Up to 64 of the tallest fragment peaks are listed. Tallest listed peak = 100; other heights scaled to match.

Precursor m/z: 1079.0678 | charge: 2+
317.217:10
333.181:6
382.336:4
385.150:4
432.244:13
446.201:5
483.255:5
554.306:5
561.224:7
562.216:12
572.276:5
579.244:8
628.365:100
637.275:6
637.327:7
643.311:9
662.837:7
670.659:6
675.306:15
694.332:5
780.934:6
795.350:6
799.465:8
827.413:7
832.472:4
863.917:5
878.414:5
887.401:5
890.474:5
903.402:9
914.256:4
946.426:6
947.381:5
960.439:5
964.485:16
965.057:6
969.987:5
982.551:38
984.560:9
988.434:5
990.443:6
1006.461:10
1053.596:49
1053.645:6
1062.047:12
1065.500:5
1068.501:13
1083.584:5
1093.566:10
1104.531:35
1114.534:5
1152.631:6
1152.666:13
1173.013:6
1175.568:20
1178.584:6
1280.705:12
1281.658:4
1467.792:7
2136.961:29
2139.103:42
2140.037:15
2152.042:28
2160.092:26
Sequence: QTYADLGQGAVAPSAVPVDLGK (prob. 90%)
Modified residues: none | Calculated mass: 2156.1113 Da | Precursor error: +4.5 ppm | Explained intensity: 45% | Bonds covered: 8 of 21 | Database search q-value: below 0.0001 | Source protein: NADH-dependent flavin oxidoreductase (CCNA_03179, A0A0H3CAY7) | Protein positions: 113-134 | Order taken from the database: Q1-D5, L6-Q8, G9-A10, P13-V16, P17-V18, L20-K22
Annotated peaks:
* 317.217 = y3
* 432.244 = y4
* 628.365 = y6
* 982.551 = y10
* 1053.596 = y11
* 1152.666 = y12
* 1280.705 = y14
* 579.244 = b5
* 1104.531 = b11
* 1175.568 = b12
* 780.934 = y17-H2O(2+)
* 446.201 = b4-H2O
* 561.224 = b5-H2O
* 562.216 = b5-NH3
* 675.306 = b6-NH3
* 988.434 = b10-NH3

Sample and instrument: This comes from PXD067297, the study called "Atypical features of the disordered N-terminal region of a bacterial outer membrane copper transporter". Sample: Caulobacter vibrioides NA1000. Experimental condition: strain: NA1000; medium: PYE. The protease used was trypsin. The mass spectrometer used for acquisition was timsTOF Pro.